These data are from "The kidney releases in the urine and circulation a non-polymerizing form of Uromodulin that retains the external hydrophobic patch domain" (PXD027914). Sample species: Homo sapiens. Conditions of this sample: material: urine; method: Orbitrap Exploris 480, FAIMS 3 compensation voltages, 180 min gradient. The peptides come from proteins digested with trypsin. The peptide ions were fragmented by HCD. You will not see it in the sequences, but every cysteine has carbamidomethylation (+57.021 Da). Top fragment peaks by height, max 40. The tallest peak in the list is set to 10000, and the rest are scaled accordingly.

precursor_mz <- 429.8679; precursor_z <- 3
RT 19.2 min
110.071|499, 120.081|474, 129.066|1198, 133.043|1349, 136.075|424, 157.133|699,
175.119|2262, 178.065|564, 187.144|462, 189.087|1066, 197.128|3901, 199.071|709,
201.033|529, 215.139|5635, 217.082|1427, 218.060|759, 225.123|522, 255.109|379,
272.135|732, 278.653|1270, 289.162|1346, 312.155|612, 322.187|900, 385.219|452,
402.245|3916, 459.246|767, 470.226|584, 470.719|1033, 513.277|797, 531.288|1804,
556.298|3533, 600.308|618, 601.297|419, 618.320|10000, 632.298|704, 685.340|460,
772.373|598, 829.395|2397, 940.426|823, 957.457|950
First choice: IGCQGSEPHFR (0.99)
Mods: only the fixed ones; Precursor error: -0.6 ppm; Share of listed intensity explained: 31%; Backbone bonds with an ion: 8 of 10; From protein: Sulfhydryl oxidase 1 (QSOX1, O00391); Position in protein: 391-401; Taxon: Homo sapiens; Measured neutral mass: 1286.582 Da; Specificity: one end was not made by the enzyme; Order not fixed by the main ion series: I1-C3
Fragment ions: 110.071 [H immonium] | 120.081 [F immonium] | 133.043 [C(cam) immonium] | 175.119 [y1] | 278.653 [y4 2+] | 322.187 [y2] | 459.246 [y3] | 470.226 [y8-H2O 2+] | 470.719 [y8-NH3 2+] | 556.298 [y4] | 685.340 [y5] | 772.373 [y6] | 829.395 [y7] | 940.426 [y8-NH3] | 957.457 [y8]